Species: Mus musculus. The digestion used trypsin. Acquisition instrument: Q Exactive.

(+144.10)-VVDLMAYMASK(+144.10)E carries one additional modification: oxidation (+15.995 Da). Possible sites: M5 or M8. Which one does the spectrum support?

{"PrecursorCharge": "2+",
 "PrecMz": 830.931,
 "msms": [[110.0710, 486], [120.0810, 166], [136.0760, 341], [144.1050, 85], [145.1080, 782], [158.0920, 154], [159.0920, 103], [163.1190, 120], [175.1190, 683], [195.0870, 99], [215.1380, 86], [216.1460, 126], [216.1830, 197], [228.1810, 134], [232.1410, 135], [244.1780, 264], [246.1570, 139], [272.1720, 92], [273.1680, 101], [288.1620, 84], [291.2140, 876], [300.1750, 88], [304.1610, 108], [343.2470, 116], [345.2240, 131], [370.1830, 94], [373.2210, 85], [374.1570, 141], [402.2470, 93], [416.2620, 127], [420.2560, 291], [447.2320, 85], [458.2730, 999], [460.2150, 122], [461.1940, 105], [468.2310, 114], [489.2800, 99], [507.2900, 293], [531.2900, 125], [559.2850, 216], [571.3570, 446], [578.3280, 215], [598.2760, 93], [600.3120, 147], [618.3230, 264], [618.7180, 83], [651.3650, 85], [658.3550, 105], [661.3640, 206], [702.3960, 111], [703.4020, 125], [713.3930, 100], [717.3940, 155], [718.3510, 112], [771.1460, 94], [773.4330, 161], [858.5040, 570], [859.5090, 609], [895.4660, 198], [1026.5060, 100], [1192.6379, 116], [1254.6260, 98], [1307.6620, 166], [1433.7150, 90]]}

Placement on M8 fits b5 at 702.3960 and b6 at 773.4330; placement on M5 does not. The modification is located at M8, i.e. (+144.10)-VVDLMAYM(+15.99)ASK(+144.10)E.

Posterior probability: 99%
Fragment matches: imm. Y = 136.0760, tag ion = 145.1080, a1 = 216.1830, b1 = 244.1780, b2 = 343.2470, y2-H2O = 402.2470, y2 = 420.2560, b3 = 458.2730, y3-H2O = 489.2800, y3 = 507.2900, b4 = 571.3570, y4 = 578.3280, y5-CH4SO = 661.3640, b5 = 702.3960, b6 = 773.4330, y7-CH4SO = 895.4660, y8-CH4SO = 1026.5060